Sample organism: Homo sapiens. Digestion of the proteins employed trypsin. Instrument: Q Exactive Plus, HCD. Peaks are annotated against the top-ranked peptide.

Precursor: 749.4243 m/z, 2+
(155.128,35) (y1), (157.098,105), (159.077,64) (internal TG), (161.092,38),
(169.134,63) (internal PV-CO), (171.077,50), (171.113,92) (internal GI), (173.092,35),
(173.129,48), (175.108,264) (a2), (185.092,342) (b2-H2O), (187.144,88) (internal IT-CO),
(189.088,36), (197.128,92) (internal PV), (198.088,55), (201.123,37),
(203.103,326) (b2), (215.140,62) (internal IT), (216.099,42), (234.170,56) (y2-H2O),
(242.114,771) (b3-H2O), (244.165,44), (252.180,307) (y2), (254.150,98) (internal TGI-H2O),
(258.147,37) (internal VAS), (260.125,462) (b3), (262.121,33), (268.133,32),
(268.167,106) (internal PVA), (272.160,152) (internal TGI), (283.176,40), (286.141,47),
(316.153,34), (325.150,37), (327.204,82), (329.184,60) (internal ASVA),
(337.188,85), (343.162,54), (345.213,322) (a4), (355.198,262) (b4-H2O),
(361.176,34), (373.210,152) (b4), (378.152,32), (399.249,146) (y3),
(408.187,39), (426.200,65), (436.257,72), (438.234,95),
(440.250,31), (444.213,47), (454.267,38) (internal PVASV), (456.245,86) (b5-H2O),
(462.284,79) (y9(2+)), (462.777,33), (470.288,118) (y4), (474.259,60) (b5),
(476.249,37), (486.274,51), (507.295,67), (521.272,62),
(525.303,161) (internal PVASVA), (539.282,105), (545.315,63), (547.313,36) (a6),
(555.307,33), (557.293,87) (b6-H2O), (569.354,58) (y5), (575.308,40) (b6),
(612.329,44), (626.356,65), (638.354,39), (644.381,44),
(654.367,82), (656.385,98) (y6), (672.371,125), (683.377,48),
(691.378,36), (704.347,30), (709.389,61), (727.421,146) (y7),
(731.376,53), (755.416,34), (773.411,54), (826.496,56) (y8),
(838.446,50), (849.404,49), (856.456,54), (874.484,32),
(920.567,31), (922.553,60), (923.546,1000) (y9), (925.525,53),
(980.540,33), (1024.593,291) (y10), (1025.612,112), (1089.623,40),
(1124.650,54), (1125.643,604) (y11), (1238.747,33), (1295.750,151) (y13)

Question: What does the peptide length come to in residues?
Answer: It has 15 residues.

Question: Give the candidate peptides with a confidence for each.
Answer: TTGITTPVASVAFPK[Label:13C(6)15N(2)] [0.99]

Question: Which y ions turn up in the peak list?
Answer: y1, y2, y3, y4, y5, y6, y7, y8, y9, y10, y11 and y13.

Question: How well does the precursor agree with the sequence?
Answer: Expected m/z 749.4238; deviation +0.7 ppm.

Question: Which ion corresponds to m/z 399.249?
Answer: At m/z 399.249: y3, corresponding to the last 3 residues (FPK), charge 1+.

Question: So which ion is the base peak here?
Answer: m/z 923.546 is y9: the last 9 residues (PVASVAFPK), charge 1+.